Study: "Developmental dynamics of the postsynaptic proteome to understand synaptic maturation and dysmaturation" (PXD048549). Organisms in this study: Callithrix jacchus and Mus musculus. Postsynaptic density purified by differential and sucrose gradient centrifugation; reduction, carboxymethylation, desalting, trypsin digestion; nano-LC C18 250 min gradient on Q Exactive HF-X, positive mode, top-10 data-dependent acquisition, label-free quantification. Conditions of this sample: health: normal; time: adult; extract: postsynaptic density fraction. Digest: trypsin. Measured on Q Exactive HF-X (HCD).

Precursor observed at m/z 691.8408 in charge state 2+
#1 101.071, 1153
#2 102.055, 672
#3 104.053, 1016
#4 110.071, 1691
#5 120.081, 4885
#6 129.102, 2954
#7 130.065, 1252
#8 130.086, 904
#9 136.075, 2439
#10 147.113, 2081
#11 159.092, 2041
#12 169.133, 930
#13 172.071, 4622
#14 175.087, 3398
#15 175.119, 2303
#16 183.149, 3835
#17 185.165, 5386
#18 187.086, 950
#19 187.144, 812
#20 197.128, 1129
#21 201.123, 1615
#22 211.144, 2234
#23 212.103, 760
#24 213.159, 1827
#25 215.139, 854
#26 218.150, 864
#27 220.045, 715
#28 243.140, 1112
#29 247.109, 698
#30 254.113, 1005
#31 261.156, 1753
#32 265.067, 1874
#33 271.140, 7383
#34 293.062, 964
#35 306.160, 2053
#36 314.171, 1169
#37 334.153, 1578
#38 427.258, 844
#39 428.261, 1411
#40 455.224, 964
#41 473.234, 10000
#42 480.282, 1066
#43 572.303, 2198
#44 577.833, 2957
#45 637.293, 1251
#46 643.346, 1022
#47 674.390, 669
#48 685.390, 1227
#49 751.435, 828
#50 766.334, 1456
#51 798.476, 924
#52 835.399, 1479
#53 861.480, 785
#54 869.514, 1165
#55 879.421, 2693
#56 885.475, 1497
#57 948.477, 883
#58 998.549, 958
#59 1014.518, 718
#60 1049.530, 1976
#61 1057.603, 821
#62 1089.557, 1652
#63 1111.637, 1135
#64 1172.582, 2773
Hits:
  FWTLC(+58.01)GNALTAK - 0.99
Modifications: carboxymethylation on C5
Elemental formula: C63H95N15O18S
Calculated mass: 1381.6700 Da
Bonds covered: 7 of 11
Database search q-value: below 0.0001
Residues whose order the peaks leave open: F1-W2, N7-T10
Assigned peaks: {"Imm-F": 120.081, "y1-H2O": 129.102, "y1-NH3": 130.086, "y1": 147.113, "Imm-W": 159.092, "y2-NH3": 201.123, "y2": 218.150, "a2": 306.160, "b2": 334.153, "y7": 674.390, "b6": 766.334, "y8": 835.399, "y9": 948.477, "y10": 1049.530}